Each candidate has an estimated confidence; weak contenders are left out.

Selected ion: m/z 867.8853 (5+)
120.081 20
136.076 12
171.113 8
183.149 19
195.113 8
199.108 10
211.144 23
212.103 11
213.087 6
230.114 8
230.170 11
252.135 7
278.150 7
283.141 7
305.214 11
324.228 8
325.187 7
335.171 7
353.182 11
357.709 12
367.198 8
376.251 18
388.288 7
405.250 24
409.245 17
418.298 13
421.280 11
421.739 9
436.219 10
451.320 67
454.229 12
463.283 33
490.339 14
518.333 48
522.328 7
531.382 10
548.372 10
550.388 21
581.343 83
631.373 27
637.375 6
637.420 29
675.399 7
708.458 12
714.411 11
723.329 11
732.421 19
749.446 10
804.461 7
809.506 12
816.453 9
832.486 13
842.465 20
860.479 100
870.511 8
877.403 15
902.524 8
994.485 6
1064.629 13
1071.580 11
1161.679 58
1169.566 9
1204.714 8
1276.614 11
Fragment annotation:
  860.479 b6
  581.343 y9(2+)
  451.320 y1
  1161.679 y9
  518.333 internal PPPLL
  463.283 b2
  637.420 y3
  631.373 b4
  405.250 internal PPPL
  211.144 internal PL
  550.388 y2
  842.465 b6-H2O
  183.149 internal PL-CO
  732.421 b5
  376.251 b1
  409.245 internal PTPL
  1064.629 y8
  832.486 a6
  708.458 y4
  809.506 y5
  454.229 internal PPSAT
  421.280 internal PPLL
  714.411 b5-H2O
  212.103 internal GGP
  353.182 internal PPSA
  305.214 whole tag
  199.108 internal PT
  324.228 internal PLL
  195.113 internal PP
  367.198 internal PAPT
  171.113 internal PT-CO
  230.114 internal TQ
  522.328 internal PTPLL
  283.141 internal GGPA
  213.087 internal PD
First choice: (tmtpro)-ASPATQPPPLLPPSATGPDATVGGPAPTPLLPPSATASVK(tmtpro) - probable, 90%
Modifications: a TMTpro tag on the N-terminus and a TMTpro tag on K40; Molecular formula: C184[13C]14H322N44[15N]4O59; Calculated monoisotopic mass: 4334.4023 Da; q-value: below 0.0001; Observed mass: 4334.390 Da; Residues the ladder does not order: P3-A4, P7-L31, P33-A35

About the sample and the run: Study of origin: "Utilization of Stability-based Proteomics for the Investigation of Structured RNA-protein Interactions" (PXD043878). Organism(s): Homo sapiens. Sample details: strain: LNCaP; material: nuclear lysate. Cleaved with trypsin. The measurements used Orbitrap Exploris 480 as the mass spectrometer and HCD for fragmentation.